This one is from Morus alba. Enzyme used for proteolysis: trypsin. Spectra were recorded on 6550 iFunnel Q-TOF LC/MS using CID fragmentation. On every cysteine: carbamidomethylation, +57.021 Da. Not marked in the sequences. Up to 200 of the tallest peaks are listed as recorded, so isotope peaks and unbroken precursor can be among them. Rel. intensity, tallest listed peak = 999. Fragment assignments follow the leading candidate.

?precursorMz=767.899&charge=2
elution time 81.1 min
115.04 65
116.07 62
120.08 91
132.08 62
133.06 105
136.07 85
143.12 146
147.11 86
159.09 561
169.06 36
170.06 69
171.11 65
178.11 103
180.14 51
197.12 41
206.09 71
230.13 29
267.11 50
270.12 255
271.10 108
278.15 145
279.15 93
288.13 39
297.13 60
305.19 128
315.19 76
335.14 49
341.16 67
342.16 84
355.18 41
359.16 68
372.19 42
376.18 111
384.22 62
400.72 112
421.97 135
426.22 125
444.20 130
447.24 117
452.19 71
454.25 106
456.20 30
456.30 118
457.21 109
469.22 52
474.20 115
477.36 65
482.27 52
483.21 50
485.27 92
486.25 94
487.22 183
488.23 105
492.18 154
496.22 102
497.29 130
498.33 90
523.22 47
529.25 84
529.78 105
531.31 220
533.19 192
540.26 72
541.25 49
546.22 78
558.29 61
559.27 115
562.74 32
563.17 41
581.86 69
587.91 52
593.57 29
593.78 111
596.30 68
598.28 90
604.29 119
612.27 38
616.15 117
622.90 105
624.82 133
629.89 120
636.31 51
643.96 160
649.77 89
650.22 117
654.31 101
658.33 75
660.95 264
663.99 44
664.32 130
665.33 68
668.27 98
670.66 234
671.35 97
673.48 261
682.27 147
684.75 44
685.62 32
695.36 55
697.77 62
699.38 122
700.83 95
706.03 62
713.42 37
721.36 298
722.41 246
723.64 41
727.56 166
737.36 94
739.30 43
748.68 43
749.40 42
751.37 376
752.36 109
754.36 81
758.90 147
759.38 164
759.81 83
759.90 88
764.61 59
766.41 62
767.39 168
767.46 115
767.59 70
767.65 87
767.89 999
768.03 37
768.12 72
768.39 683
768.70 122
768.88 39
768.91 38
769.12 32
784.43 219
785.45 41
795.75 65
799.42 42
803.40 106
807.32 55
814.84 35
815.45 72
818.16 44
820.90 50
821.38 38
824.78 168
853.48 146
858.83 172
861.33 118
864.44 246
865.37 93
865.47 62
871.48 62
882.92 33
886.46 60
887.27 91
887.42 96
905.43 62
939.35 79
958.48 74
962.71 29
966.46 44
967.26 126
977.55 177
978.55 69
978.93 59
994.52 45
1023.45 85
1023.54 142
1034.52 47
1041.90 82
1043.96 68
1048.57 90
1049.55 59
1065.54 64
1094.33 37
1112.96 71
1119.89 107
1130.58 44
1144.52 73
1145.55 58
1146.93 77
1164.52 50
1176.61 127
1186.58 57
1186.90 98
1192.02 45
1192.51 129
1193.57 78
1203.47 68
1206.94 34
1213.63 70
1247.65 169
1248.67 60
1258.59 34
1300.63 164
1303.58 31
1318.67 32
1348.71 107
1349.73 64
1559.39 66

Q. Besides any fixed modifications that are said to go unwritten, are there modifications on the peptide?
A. Modifications to report: none.

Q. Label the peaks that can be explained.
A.
147.11,y1+
278.15,y2+
664.32,y6+
751.37,y7+
376.18,y7++
864.44,y8+
977.55,y9+
1048.57,y10+
1176.61,y11+
1247.65,y12+
1348.71,y13+
288.13,b2+
487.22,b4+
671.35,b6+
784.43,b7+
871.48,b8+
958.48,b9+
341.16,b3-H2O+
469.22,b4-H2O+
540.26,b5-H2O+
541.25,b5-NH3+
654.31,b6-NH3+
758.90,prec-H2O++
759.38,prec-NH3++
767.89,prec++
159.09,immonium W
488.23,b4+ iso1
978.55,y9+ iso1
1248.67,y12+ iso1

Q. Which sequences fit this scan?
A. WTAQALLSSADLMK 0.99